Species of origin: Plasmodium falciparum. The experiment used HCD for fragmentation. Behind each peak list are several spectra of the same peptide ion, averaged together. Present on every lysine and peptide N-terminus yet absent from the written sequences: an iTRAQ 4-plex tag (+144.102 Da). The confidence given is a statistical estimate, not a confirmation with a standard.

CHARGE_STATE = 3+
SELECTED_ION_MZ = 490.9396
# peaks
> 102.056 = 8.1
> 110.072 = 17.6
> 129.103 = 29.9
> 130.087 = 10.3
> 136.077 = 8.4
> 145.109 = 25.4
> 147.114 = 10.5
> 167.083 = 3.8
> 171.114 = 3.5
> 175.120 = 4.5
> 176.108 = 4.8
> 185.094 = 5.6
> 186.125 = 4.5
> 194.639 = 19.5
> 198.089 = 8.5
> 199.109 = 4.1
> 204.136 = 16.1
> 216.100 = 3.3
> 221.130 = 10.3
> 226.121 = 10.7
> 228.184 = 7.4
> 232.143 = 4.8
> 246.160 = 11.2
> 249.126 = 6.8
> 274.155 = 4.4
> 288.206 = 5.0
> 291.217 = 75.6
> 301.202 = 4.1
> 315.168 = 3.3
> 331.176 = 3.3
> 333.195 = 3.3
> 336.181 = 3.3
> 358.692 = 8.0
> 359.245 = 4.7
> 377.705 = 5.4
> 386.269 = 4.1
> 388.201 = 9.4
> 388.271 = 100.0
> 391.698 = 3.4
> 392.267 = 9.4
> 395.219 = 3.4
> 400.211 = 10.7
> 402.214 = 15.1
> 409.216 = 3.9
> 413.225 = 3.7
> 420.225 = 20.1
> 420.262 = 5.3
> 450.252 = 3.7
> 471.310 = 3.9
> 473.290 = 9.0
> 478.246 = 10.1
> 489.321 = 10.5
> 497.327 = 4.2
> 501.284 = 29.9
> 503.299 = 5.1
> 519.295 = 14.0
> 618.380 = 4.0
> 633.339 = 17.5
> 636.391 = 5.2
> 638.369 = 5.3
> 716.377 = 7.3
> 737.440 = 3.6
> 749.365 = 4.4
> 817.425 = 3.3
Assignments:
m/z 291.217: y1 +K
m/z 388.271: y2 +P
m/z 194.639: y2^2
m/z 489.321: y3 +T
m/z 636.391: y4 +F
m/z 737.440: y5 +T
m/z 232.143: b1 +S
m/z 333.195: b2 +T
m/z 420.225: b3 +S
m/z 519.295: b4 +V
m/z 633.339: b5 +N
m/z 186.125: y2-NH3^2
m/z 471.310: y3-H2O
m/z 618.380: y4-H2O
m/z 402.214: b3-H2O
m/z 501.284: b4-H2O
m/z 716.377: b6-H2O
m/z 817.425: b7-H2O
m/z 171.114: TP-CO internal
m/z 198.089: NT-H2O internal
m/z 199.109: TP internal
m/z 216.100: NT internal
m/z 221.130: TF-CO internal
m/z 249.126: TF internal
m/z 315.168: VNT internal
m/z 145.109: tag ion
Top hit: STSVNTTFTPK
Probability: 99%
Formula: C59[13C]6H107N15[15N]2O21 | Calculated mass: 1469.7969 Da | Order not shown by the fragments: none